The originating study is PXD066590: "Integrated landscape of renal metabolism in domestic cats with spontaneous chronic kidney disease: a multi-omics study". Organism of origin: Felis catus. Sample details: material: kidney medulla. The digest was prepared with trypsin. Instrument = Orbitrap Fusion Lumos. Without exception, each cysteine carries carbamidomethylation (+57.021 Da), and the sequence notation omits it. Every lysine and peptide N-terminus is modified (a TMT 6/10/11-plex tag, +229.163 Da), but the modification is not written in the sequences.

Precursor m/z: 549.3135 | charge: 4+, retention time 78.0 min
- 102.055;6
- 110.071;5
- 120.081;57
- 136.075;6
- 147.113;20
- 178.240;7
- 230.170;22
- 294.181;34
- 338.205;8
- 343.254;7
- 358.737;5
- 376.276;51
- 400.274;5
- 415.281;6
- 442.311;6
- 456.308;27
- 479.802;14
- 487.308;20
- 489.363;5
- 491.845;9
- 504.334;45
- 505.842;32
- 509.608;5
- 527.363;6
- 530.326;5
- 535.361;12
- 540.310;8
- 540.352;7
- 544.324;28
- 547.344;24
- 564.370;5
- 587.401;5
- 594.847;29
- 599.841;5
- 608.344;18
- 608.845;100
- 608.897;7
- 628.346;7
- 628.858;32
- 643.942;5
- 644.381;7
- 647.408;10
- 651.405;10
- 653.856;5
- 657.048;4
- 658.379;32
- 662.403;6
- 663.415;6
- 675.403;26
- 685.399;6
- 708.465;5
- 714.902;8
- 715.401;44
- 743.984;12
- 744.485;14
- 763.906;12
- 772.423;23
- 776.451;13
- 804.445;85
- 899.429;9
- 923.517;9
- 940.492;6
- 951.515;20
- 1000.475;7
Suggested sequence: KELEEEVNNFQK [very strong, 99%]
Formula: C89[13C]12H163N20[15N]3O30
Monoisotopic mass: 2193.2250 Da
Mass error: -0.0 ppm
Bonds covered: 10 of 11
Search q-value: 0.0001
Source protein: Septin 11 (SEPTIN11, A0ABI8A0Q8)
Location: 543-554
Organism: Felis catus
Precursor neutral mass: 2193.225 Da
Stretches of unproven order: K1-E2
Explained peaks: 102.055 -> E immonium | 120.081 -> F immonium | 230.170 -> cleaved tag | 358.737 -> b2(2+) | 376.276 -> y1 | 415.281 -> b3(2+) | 479.802 -> b4(2+) | 487.308 -> y2-NH3 | 504.334 -> y2 | 544.324 -> b5(2+) | 599.841 -> b6-H2O(2+) | 608.845 -> b6(2+) | 651.405 -> y3 | 658.379 -> b7(2+) | 715.401 -> b8(2+) | 763.906 -> b9-NH3(2+) | 772.423 -> b9(2+)